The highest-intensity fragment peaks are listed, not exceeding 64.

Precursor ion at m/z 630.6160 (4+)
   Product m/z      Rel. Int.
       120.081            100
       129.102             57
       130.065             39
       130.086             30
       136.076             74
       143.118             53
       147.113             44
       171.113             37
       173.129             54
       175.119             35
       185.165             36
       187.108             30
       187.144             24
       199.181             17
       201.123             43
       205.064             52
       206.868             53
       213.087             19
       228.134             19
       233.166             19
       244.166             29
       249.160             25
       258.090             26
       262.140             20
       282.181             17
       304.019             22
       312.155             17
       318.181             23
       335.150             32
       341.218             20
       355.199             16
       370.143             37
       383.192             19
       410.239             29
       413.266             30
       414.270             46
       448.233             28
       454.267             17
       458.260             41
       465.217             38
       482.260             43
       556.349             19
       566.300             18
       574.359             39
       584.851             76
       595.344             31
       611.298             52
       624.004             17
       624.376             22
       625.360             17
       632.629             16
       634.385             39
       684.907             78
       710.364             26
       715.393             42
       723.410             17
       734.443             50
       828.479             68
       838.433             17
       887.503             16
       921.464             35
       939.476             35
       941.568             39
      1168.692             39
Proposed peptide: APDVVIGADTIVTVGGLILEKPVDK (prob. 99%)
Share of listed intensity explained: 41% | Protein's organism: Homo sapiens | Precursor neutral mass: 2518.435 Da | Order not fixed by the main ion series: A1-V4, G7-A8, G15-L17, E20-K21, P22-V23
Assigned peaks: 684.907: y13++; 584.851: y11++; 828.479: y7; 129.102: y1-H2O; 734.443: y14++; 147.113: y1; 482.260: b5; 715.393: y6; 458.260: y4; 634.385: y12++; 1168.692: y11; 941.568: y8; 921.464: b10-H2O; 939.476: b10; 595.344: b6; 130.086: y1-NH3; 341.218: int. VIGA; 262.140: y2; 228.134: int. GGL; 383.192: b4; 723.410: b8; 454.267: a5; 312.155: int. PDV; 838.433: b9; 355.199: a4

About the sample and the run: Organism: Homo sapiens. Sample details: material: oocyte (single cell); time: germinal vesicle stage; treatment: none (immature). Cleaved with trypsin. Tandem mass spectra were obtained on Q Exactive HF by means of HCD fragmentation.